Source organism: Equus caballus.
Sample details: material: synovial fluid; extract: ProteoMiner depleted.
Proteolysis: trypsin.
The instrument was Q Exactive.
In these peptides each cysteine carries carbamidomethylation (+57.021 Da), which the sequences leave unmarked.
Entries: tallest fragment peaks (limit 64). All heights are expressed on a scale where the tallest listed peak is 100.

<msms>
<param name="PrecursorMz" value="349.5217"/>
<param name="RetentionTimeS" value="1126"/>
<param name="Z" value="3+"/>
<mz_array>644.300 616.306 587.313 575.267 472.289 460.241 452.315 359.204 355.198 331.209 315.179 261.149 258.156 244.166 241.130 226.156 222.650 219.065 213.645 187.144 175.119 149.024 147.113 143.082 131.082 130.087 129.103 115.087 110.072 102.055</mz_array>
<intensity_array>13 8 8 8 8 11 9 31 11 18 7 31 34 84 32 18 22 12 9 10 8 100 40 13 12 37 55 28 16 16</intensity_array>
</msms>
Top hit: TRTLDSEPK
Conf.: very strong
Modifications: none; Formula: C43H75N13O17; Calculated mass: 1045.5404 Da; Share of listed intensity explained: 58%; Bonds covered: 6 of 8; From protein: Glutamine synthetase (GLUL, A0A9L0SUV0); Position in protein: 175-183; Organism: Equus caballus; Stretches of unproven order: T1-R2, S6-E7
Peak identities:
102.055	imm E
129.103	y1-H2O
130.087	y1-NH3
147.113	y1
226.156	y2-H2O
241.130	b2-NH3
244.166	y2
258.156	b2
331.209	a3
355.198	y3-H2O
359.204	b3
460.241	y4
472.289	b4
575.267	y5
587.313	b5